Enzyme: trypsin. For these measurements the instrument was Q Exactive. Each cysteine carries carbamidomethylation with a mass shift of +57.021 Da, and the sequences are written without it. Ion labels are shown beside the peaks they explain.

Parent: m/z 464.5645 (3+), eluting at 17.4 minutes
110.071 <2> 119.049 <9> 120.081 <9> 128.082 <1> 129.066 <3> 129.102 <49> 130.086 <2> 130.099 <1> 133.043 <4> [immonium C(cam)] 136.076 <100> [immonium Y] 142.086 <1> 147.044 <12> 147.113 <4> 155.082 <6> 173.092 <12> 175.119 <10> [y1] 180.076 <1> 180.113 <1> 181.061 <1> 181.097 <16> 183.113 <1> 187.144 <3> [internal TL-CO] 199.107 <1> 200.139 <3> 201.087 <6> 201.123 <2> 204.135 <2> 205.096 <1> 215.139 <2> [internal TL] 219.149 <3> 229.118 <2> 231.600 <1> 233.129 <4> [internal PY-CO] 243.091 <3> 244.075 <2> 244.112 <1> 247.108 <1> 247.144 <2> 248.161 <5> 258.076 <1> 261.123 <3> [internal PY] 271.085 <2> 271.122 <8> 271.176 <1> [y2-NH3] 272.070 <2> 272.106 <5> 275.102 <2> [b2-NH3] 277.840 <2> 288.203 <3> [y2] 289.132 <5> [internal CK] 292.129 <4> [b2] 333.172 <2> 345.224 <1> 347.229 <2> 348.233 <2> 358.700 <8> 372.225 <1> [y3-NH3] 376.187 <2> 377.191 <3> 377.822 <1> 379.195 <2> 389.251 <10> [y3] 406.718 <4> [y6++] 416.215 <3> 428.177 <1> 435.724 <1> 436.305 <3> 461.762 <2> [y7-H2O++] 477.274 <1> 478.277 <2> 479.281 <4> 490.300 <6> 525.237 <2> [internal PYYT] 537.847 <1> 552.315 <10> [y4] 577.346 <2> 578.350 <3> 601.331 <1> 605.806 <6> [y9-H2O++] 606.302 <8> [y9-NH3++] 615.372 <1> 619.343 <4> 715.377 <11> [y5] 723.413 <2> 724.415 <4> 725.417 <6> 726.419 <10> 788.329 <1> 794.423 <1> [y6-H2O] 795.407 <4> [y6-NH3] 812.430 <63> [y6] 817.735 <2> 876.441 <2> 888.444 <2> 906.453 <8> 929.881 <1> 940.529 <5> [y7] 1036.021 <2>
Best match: YQCKPYYTLR
Confidence: 99%
Formula: C64H94N16O17S | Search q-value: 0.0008 | Order taken from the database: Y1-Q2